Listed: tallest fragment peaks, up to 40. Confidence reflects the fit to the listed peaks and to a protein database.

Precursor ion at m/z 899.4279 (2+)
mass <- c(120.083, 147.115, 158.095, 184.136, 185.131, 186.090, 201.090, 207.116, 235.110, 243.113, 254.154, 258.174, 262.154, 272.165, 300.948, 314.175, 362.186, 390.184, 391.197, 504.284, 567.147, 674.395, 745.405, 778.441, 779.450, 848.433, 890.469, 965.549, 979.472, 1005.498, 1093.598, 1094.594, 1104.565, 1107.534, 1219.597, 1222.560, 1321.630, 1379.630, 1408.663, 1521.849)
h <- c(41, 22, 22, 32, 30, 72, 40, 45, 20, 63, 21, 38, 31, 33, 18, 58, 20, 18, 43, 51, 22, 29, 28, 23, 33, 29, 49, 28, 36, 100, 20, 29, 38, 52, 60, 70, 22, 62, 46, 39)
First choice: NAGFSVDGAMAEEC(cam)IVK, 99%
Mods: carbamidomethylation on C14; Calculated mass: 1796.8073 Da; Share of listed intensity explained: 33%; Bond coverage: 9 of 16; Protein match: Alcohol dehydrogenase (adhP, A0A2R7ZZ46); Taxon: Carnobacterium divergens; Measured neutral mass: 1796.841 Da
Interpreted peaks:
147.115 → y1
848.433 → y7
979.472 → y8
1107.534 → y10
1222.560 → y11
1321.630 → y12
1408.663 → y13
186.090 → b2
243.113 → b3
390.184 → b4
158.095 → a2
362.186 → a4
120.083 → imm(F)

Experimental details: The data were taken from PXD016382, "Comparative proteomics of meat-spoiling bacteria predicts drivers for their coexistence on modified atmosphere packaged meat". Cleavage enzyme: trypsin. Spectra were acquired by HCD fragmentation; the instrument was Q Exactive HF-X.